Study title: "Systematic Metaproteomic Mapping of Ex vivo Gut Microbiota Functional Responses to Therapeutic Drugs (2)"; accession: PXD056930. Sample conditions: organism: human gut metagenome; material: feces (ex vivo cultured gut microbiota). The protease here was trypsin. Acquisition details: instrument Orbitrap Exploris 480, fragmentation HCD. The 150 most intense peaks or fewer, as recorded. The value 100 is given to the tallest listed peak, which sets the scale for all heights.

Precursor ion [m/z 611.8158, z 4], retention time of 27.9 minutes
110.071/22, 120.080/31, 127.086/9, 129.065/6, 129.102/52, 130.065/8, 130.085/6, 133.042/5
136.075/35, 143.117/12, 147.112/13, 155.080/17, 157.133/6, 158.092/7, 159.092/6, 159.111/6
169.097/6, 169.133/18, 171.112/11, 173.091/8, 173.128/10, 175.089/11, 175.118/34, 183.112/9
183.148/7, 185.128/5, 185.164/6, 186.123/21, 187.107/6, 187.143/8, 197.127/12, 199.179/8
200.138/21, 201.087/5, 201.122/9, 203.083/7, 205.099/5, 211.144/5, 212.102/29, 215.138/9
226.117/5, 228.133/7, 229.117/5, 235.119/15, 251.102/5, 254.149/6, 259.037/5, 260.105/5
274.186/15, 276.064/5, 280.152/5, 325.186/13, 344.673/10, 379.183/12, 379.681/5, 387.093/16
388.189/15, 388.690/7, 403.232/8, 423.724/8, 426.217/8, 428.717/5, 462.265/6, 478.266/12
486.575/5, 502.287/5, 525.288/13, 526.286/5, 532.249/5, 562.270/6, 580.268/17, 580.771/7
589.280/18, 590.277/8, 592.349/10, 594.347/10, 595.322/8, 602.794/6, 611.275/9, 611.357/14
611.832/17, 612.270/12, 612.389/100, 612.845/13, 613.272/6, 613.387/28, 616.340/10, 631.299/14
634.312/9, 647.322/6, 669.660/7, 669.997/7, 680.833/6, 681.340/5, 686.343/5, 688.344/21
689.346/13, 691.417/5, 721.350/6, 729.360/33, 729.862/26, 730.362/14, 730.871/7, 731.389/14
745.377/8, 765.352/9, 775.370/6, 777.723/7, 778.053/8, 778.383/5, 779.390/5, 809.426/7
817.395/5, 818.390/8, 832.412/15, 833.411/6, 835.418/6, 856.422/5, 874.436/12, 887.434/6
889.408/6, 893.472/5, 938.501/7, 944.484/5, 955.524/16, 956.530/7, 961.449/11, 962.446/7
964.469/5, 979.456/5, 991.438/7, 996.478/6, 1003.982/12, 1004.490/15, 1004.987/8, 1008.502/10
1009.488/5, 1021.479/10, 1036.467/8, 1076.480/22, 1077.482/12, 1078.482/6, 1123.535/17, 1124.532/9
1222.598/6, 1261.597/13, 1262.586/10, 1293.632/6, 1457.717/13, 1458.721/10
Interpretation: IPNLPHESVPVGKDESENVEVR 0.99
Modified residues: none; Molecular formula: C105H170N30O37; Monoisotopic mass: 2443.2343 Da; Share of listed intensity explained: 26%; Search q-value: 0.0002; Order not fixed by the main ion series: P5-V9, N18-V19
Interpreted peaks: 175.118: y1, 729.360: y13²⁺, 729.862: y13²⁺ 13C, 1076.480: y9, 110.071: immonium H, 1004.490: y18²⁺ 13C, 274.186: y2, 832.412: y7, 631.299: y11²⁺, 730.362: y13²⁺ 13C2, 325.186: b3, 1261.597: y11, 1457.717: y13, 1077.482: y9 13C, 1003.982: y18²⁺, 961.449: y8, 616.340: y5, 1458.721: y13 13C, 403.232: y3, 1004.987: y18²⁺ 13C2, 745.377: y6, 778.053: y21³⁺ 13C, 962.446: y8 13C, 183.148: a2, 158.092: y1-NH3, 669.997: y18³⁺ 13C, 669.660: y18³⁺, 777.723: y21³⁺, 602.794: y10²⁺, 833.411: y7 13C, 254.149: internal PVG, 680.833: y12²⁺, 1078.482: y9 13C2, 681.340: y12²⁺ 13C, 778.383: y21³⁺ 13C2, 211.144: b2, 486.575: y13³⁺